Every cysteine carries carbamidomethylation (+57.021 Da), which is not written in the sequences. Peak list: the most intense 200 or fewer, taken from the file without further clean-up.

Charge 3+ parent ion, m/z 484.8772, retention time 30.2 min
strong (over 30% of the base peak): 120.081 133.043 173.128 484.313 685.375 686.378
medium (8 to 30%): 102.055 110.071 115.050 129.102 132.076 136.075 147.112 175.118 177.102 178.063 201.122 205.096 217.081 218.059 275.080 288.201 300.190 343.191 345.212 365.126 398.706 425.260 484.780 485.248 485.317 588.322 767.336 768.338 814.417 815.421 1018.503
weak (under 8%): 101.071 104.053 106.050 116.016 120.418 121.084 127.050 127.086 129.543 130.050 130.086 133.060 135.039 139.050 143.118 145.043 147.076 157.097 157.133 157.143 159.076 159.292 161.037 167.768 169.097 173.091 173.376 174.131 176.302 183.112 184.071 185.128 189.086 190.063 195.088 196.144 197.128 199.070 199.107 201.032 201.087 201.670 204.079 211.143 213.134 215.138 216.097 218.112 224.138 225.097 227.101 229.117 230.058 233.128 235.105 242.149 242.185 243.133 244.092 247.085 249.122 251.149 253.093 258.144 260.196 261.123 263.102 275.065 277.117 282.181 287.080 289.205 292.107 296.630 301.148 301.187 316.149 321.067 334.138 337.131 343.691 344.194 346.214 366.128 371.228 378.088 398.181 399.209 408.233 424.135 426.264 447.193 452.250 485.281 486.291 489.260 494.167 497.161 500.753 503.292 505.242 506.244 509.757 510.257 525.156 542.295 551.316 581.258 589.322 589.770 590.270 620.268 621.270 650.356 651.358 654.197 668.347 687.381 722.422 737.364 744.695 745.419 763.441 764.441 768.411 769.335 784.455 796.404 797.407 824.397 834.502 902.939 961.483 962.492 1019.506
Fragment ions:
m/z 175.118: y1 +R
m/z 288.201: y2 +I
m/z 425.260: y3 +H
m/z 213.134: y3²⁺
m/z 588.322: y4 +Y
m/z 685.375: y5 +P
m/z 343.191: y5²⁺
m/z 814.417: y6 +E
m/z 961.483: y7 +F
m/z 1018.503: y8 +G
m/z 509.757: y8²⁺
m/z 589.770: y9²⁺ +C
m/z 115.050: b2 +GG
m/z 275.080: b3 +C
m/z 408.233: y3-NH3
m/z 668.347: y5-NH3
m/z 796.404: y6-H2O
m/z 398.706: y6-H2O²⁺
m/z 500.753: y8-H2O²⁺
m/z 581.258: y9-NH3²⁺
m/z 247.085: a3
m/z 177.102: int. GF-CO
m/z 190.063: int. GC-CO
m/z 199.107: int. EP-CO
m/z 205.096: int. GF
m/z 218.059: int. GC
m/z 227.101: int. EP
m/z 233.128: int. PY-CO
m/z 249.122: int. FE-CO
m/z 251.149: int. HI
m/z 261.123: int. PY
m/z 277.117: int. FE
m/z 321.067: int. CC
m/z 334.138: int. GFE
m/z 365.126: int. CGF
m/z 378.088: int. GCC
m/z 398.181: int. PYH
m/z 494.167: int. CGFE
m/z 525.156: int. CCGF
m/z 102.055: E immonium
m/z 110.071: H immonium
m/z 120.081: F immonium
m/z 133.043: C(cam) immonium
m/z 136.075: Y immonium
m/z 121.084: F immonium+i
m/z 289.205: y2+i
m/z 343.691: y5²⁺+i
m/z 344.194: y5²⁺+2i
m/z 366.128: int. CGF+i
m/z 399.209: y6-H2O²⁺+i
m/z 426.264: y3+i
m/z 510.257: y8²⁺+i
m/z 589.322: y4+i
m/z 590.270: y9²⁺+i
m/z 686.378: y5+i
m/z 687.381: y5+2i
m/z 797.407: y6-H2O+i
m/z 815.421: y6+i
m/z 962.492: y7+i
m/z 1019.506: y8+i
Possible peptides:
- GGCCGFEPYHIR (very strong, 99%)
Theoretical neutral mass: 1451.6074 Da | Error: +1.6 ppm | Backbone bonds with an ion: 10 of 11 | Measured neutral mass: 1451.610 Da | Cleavage: one end was not made by the enzyme

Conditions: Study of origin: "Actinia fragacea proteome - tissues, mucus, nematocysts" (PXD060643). The sample analysed here came from Actinia fragacea. Sample conditions: extract: SDT buffer protein extract, trypsin digest. Proteolysis: trypsin. Acquisition instrument: Q Exactive HF.